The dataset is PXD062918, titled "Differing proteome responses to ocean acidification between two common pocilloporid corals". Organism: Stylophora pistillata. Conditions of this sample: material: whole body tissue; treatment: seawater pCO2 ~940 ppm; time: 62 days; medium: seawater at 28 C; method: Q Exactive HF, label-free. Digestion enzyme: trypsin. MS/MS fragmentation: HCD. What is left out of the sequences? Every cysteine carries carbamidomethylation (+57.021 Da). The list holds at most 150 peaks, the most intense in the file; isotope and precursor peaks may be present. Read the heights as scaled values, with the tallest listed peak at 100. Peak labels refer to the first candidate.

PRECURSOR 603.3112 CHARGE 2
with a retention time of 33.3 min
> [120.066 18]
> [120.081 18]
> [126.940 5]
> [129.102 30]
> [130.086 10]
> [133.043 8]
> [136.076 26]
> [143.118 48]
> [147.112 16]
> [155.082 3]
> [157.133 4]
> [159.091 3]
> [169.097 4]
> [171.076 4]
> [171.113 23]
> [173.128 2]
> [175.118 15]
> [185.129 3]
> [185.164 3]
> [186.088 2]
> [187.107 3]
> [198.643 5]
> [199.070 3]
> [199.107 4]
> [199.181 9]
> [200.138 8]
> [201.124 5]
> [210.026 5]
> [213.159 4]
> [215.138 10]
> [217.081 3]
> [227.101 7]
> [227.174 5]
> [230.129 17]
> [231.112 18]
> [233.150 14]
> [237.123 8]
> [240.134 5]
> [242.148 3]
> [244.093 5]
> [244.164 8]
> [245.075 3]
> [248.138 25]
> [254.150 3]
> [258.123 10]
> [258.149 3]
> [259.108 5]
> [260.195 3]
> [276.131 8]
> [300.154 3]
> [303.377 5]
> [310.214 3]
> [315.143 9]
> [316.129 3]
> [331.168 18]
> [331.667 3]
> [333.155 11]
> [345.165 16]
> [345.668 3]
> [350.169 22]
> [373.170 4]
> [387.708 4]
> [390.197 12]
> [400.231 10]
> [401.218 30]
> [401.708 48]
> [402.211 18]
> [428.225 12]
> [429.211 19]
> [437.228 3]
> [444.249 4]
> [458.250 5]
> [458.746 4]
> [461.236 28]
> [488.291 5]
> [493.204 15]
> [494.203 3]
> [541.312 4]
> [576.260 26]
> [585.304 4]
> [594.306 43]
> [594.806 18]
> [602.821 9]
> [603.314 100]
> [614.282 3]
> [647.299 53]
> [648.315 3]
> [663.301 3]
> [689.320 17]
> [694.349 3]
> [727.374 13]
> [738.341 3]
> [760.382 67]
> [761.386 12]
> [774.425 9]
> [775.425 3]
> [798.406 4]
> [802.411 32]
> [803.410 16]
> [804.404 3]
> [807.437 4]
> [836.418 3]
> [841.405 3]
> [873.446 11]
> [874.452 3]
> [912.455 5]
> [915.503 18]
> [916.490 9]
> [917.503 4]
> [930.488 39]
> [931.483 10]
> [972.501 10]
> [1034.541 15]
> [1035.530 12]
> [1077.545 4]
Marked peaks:
147.11 → y1 +K
390.20 → y3 +NE
461.24 → y4 +A
576.26 → y5 +D
647.30 → y6 +A
760.38 → y7 +L
930.49 → y9 +GI
1077.55 → y10 +F
276.13 → b2 +QF
333.16 → b3 +G
129.10 → y1-18
130.09 → y1-17
373.17 → y3-17
258.12 → b2-18
259.11 → b2-17
315.14 → b3-18
316.13 → b3-17
428.23 → b4-18
429.21 → b4-17
541.31 → b5-18
727.37 → b7-18
798.41 → b8-18
912.46 → b9-18
248.14 → a2
594.31 → precursor-18(2+)
603.31 → precursor(2+)
300.15 → internal-LAD
120.08 → immonium F
594.81 → precursor-18(2+)+i
761.39 → y7+i
ID: QFGILADANEK
Probability: 99%
Mods: none | Formula: C53H84N14O18 | Calculated mass: 1204.6088 Da | Mass error: -0.8 ppm | Source protein: Apoptosis inhibitor 5 (Api5, A0A2B4SNP2) | Organism: Stylophora pistillata